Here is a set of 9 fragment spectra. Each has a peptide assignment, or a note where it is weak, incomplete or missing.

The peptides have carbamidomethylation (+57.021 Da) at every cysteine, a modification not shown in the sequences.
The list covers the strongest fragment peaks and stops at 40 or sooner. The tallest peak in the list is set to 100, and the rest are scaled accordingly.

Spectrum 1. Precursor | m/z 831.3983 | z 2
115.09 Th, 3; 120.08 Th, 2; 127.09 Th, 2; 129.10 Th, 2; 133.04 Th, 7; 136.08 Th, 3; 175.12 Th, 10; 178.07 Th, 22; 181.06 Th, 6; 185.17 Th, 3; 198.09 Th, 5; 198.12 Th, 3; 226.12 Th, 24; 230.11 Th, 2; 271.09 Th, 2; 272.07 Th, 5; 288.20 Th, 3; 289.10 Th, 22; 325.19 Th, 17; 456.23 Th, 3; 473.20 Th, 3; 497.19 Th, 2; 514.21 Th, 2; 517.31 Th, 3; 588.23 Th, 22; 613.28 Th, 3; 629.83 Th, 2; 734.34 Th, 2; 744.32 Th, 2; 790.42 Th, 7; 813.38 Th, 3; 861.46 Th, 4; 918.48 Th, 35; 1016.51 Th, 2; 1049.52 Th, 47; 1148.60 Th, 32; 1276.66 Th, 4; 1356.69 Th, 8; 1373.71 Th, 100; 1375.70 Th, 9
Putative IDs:
1. CQPQVMGACLTQLR	uncertain
2. CQPQVMGACLTQIR	uncertain
The I/L forms fit the peaks equally well.
Peak identities for the first candidate:
ion	m/z
a_1	133.04
y_1	175.12
internal QP-CO	198.12
internal QP	226.12
internal TQ	230.11
b_2-H2O	271.09
b_2-NH3	272.07
y_2	288.20
b_2	289.10
internal PQV	325.19
internal PQVM	456.23
b_4-NH3	497.19
b_4	514.21
y_4	517.31
b_5	613.28
y_11-H2O++	629.83
b_6	744.32
y_6	790.42
y_7	861.46
y_8	918.48
y_9	1049.52
y_10	1148.60
y_11	1276.66
y_12-NH3	1356.69
y_12	1373.71

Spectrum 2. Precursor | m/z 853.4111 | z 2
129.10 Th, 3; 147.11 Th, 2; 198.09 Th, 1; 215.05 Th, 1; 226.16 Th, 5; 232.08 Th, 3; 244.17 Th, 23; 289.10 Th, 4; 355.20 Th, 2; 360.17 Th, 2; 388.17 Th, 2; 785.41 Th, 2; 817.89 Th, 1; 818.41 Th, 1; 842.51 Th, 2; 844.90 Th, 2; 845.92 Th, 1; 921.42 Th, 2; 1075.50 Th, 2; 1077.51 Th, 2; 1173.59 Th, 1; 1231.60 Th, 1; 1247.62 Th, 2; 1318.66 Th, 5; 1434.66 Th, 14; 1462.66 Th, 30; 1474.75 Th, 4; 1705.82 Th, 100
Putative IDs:
1. ACGVAGIRPGAYCEPK	secure
Monoisotopic mass: 1704.8076 Da
Explained intensity: 95%
Peak identities:
ion	m/z
y_1-H2O	129.10
y_1	147.11
y_2-H2O	226.16
b_2	232.08
y_2	244.17
b_3	289.10
y_3-H2O	355.20
a_4	360.17
b_4	388.17
b_8	785.41
y_15++	817.89
parent-NH3++	844.90
y_8	921.42
y_9	1077.51
b_12	1173.59
y_11	1247.62
y_12	1318.66
a_14	1434.66
b_14	1462.66
y_14	1474.75
parent	1705.82

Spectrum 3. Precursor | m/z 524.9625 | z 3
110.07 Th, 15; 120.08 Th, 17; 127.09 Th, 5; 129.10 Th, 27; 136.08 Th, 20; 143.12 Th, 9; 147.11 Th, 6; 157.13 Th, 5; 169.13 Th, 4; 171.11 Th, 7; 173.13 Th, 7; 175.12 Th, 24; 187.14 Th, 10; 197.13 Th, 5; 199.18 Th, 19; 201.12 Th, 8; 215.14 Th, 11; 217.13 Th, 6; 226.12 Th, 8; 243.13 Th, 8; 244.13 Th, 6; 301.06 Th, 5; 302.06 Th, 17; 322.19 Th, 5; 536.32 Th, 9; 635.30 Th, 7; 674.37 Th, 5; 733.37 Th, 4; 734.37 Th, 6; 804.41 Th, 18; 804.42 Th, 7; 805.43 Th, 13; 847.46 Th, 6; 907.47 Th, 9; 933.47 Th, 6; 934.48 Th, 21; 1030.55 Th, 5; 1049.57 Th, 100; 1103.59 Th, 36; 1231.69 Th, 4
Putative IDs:
1. IIDKPVDQQTLFR	uncertain
2. ILDKPVDQQTLFR	uncertain
The I/L forms fit the peaks equally well.
Peak identities for the first candidate:
ion	m/z
imm. F	120.08
y_1	175.12
a_2	199.18
y_2	322.19
y_4	536.32
y_7	907.47
y_9	1103.59
y_10	1231.69

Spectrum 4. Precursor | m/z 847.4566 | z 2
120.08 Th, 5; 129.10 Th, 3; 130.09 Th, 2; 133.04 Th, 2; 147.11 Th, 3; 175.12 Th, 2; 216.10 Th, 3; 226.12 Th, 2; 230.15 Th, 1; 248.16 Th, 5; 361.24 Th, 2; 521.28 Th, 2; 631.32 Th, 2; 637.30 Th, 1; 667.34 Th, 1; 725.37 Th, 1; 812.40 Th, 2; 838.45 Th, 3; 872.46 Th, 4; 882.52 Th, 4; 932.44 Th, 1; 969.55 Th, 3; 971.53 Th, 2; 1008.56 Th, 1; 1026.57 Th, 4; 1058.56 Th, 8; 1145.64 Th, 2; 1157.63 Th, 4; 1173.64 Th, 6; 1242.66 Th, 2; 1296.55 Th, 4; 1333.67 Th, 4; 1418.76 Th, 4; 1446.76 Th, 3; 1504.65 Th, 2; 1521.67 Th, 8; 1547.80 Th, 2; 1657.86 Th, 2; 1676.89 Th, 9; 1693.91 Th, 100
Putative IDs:
1. RAVQINSLSGFCLTK	secure
Monoisotopic mass: 1692.8981 Da
Explained intensity: 74%
Protein match: Adenylosuccinate synthetase (purA, A0A144JD77)
Position in protein: 332-346
Species: Enterobacter cloacae
Peak identities:
ion	m/z
imm. F	120.08
y_1-H2O	129.10
y_1-NH3	130.09
imm. C(cam)	133.04
y_1	147.11
y_2-H2O	230.15
y_2	248.16
y_3	361.24
y_4	521.28
b_12++	667.34
y_6	725.37
y_7	812.40
parent-H2O++	838.45
b_8	882.52
b_9	969.55
b_10-H2O	1008.56
b_10	1026.57
a_11	1145.64
b_11	1173.64
b_12	1333.67
a_13	1418.76
b_13	1446.76
b_14	1547.80
parent	1693.91

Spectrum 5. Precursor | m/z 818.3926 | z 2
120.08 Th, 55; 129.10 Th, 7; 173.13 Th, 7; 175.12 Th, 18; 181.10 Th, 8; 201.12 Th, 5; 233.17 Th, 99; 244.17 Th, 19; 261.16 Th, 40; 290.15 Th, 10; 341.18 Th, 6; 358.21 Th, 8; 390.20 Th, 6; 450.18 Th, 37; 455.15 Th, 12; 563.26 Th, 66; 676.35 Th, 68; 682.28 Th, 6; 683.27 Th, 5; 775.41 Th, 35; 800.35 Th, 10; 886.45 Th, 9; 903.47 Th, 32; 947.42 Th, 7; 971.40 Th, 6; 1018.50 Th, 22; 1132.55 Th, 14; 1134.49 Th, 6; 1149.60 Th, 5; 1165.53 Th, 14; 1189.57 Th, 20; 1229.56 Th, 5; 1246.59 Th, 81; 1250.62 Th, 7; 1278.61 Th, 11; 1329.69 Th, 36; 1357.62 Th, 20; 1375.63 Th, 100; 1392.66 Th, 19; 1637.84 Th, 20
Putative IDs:
1. FIEGGNDQVILCDR	secure
Monoisotopic mass: 1634.7723 Da
Explained intensity: 77%
Protein match: 2-dehydro-3-deoxyphosphooctonate aldolase (kdsA, A0ABD0BXR9)
Position in protein: 155-168
Species: Enterobacter cloacae
Peak identities:
ion	m/z
imm. F	120.08
y_1	175.12
a_2	233.17
b_2	261.16
y_2	290.15
b_3	390.20
y_3	450.18
y_4	563.26
y_5	676.35
y_6	775.41
y_7-NH3	886.45
y_7	903.47
y_8	1018.50
y_9	1132.55
y_10	1189.57
y_11-NH3	1229.56
y_11	1246.59
y_12-H2O	1357.62
y_12	1375.63

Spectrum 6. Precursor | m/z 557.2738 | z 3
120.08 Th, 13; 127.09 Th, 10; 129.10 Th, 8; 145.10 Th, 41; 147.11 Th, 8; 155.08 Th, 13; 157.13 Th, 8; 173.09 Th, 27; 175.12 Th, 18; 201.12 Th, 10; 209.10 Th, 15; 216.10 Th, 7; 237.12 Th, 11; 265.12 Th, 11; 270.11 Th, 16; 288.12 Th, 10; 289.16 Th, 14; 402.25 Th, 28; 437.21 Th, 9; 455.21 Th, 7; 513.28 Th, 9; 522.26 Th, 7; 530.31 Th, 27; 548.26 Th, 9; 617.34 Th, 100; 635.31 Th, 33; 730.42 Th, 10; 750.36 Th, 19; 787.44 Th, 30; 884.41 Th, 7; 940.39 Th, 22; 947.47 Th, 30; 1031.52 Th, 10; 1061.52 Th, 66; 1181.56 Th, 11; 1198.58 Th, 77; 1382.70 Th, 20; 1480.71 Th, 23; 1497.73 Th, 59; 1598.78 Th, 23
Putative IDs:
1. ATDIAHNCGLSQINR	secure
Monoisotopic mass: 1668.8002 Da
Explained intensity: 85%
Protein match: Phosphoribosylformylglycinamidine synthase (purL, A0A330GIM3)
Position in protein: 91-105
Species: Enterobacter cloacae
Peak identities:
ion	m/z
a_2	145.10
b_2-H2O	155.08
b_2	173.09
y_1	175.12
internal LS	201.12
internal AH	209.10
internal SQ	216.10
b_3-H2O	270.11
b_3	288.12
y_2	289.16
y_3	402.25
internal DIAH	437.21
y_4-NH3	513.28
y_9-H2O++	522.26
y_4	530.31
y_5	617.34
y_11++	635.31
y_6	730.42
y_7	787.44
b_9	940.39
y_8	947.47
y_9	1061.52
y_10	1198.58
y_12	1382.70
y_13-NH3	1480.71
y_13	1497.73
y_14	1598.78

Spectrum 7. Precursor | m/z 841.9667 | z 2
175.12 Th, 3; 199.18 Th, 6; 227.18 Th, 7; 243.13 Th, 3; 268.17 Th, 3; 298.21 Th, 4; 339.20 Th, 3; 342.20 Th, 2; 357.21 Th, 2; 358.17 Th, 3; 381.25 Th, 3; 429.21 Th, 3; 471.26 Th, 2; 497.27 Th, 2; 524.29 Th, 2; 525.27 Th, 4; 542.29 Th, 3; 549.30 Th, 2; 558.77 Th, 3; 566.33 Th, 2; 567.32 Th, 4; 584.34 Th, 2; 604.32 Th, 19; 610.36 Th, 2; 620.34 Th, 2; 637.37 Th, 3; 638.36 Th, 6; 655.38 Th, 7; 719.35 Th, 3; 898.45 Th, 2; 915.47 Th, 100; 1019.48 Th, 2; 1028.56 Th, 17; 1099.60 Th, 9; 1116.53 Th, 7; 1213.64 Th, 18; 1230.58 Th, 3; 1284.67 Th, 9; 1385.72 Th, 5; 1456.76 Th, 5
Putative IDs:
1. ILATANAIPVDGLCVR	secure
Monoisotopic mass: 1681.9185 Da
Explained intensity: 83%
Protein match: Aspartate-semialdehyde dehydrogenase (asd, A0A7H8UC58)
Position in protein: 252-267
Species: Enterobacter cloacae
Peak identities:
ion	m/z
y_1	175.12
a_2	199.18
b_2	227.18
b_3	298.21
internal LATA	357.21
internal ATAN	358.17
b_4-H2O	381.25
b_6-H2O	566.33
b_6-NH3	567.32
b_6	584.34
y_5	604.32
b_7-H2O	637.37
b_7-NH3	638.36
b_7	655.38
y_6	719.35
y_8-NH3	898.45
y_8	915.47
y_9	1028.56
y_10	1099.60
y_11	1213.64
y_12	1284.67
y_13	1385.72
y_14	1456.76

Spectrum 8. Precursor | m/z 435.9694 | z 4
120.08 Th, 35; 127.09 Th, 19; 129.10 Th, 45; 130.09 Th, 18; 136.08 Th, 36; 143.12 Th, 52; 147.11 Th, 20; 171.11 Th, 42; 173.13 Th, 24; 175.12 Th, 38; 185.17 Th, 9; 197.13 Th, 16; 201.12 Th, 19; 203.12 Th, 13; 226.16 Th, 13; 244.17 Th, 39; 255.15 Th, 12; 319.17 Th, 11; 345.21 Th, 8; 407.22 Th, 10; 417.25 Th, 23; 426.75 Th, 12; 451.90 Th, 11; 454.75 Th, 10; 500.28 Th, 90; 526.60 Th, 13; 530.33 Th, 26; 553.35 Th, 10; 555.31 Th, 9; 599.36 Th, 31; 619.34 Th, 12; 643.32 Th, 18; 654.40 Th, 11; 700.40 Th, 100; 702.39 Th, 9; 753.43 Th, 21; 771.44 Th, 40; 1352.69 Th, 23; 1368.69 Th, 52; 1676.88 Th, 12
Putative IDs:
1. M[Oxidation]QLDEELRHEVTPK	probable
Monoisotopic mass: 1739.8512 Da
Explained intensity: 19%
Protein match: ATP-dependent protease ATPase subunit HslU (hslU, A0A144L5S5)
Position in protein: 38-51
Species: Enterobacter cloacae
Peak identities:
ion	m/z
y_1-H2O	129.10
y_1-NH3	130.09
y_1	147.11
y_2-H2O	226.16
y_2	244.17
y_3	345.21
y_5-H2O	555.31
y_10++	619.34
y_11	1352.69

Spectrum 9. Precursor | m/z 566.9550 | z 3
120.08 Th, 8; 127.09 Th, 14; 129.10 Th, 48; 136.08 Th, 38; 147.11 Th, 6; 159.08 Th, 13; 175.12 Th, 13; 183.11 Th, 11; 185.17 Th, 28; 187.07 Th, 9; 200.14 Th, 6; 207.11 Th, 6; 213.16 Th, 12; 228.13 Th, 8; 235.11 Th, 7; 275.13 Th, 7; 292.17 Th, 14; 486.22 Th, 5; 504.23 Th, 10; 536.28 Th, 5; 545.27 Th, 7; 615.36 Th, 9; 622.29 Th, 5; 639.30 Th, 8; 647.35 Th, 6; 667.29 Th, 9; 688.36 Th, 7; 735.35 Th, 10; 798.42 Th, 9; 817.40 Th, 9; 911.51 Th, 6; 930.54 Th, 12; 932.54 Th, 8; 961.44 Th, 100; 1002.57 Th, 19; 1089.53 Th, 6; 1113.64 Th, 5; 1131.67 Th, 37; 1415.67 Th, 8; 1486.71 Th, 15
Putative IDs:
1. VLAYYKPEGELCTR	probable
Monoisotopic mass: 1697.8447 Da
Explained intensity: 49%
Peak identities:
ion	m/z
imm. Y	136.08
internal EG-CO	159.08
y_1	175.12
a_2	185.17
internal EG	187.07
internal AY-CO	207.11
b_2	213.16
internal AY	235.11
internal YK	292.17
y_6	735.35
y_8	961.44
y_9	1089.53
y_11	1415.67
y_12	1486.71

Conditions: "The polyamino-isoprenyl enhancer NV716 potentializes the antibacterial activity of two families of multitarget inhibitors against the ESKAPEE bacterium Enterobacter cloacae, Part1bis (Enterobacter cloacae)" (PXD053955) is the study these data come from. Species of origin: Enterobacter cloacae. The peptides result from digestion with trypsin. Mass spectrometer used: Q Exactive Plus. Multiply charged fragments may be listed at their singly charged m/z, since the data were charge-deconvoluted.